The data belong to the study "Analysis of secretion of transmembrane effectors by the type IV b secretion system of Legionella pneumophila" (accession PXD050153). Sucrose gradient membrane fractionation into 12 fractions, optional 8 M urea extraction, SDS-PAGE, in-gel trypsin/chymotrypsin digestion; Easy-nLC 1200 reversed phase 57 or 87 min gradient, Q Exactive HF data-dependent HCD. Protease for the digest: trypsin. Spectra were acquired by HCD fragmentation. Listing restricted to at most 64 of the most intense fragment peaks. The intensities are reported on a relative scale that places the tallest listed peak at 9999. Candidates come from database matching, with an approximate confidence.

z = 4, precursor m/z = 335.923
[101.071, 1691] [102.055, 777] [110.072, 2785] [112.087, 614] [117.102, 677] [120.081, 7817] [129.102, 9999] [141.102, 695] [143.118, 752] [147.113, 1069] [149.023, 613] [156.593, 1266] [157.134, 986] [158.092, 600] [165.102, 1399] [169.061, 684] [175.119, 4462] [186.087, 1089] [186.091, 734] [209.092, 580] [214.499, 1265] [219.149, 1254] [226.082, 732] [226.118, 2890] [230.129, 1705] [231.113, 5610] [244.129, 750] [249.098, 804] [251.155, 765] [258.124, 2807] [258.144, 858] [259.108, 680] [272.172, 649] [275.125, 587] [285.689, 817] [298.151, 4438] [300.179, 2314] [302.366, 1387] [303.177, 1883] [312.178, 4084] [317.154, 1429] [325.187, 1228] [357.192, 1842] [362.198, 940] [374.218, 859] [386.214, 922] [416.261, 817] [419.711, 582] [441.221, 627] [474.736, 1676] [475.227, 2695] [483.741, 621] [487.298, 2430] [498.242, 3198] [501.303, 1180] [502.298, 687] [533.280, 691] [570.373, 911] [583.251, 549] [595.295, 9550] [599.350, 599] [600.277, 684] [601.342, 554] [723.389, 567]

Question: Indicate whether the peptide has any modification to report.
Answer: Modifications to report: none.

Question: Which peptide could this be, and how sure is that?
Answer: QFVQDKPGEHR
Estimated probability: 0.99
Also possible: nothing close

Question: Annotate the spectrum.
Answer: 101.071 [a1]; 102.055 [Imm-E]; 110.072 [Imm-H]; 112.087 [Imm-R-NH3]; 120.081 [Imm-F]; 156.593 [y2++]; 158.092 [y1-NH3]; 175.119 [y1]; 244.129 [int DK]; 258.124 [b2-H2O]; 259.108 [b2-NH3]; 298.151 [y5++]; 312.178 [y2]; 357.192 [b3-H2O]; 362.198 [y6++]; 419.711 [y7++]; 441.221 [y3]; 474.736 [y8-H2O++]; 475.227 [y8-NH3++]; 483.741 [y8++]; 498.242 [y4]; 533.280 [y9++]; 595.295 [y5]; 600.277 [b5-H2O]; 723.389 [y6]

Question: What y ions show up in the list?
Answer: y1, y2, y3, y4, y5, y6, y7, y8 and y9.

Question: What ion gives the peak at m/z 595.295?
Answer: m/z 595.295 represents y5, namely the last 5 residues (PGEHR), charge 1+.

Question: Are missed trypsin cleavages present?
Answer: It has none.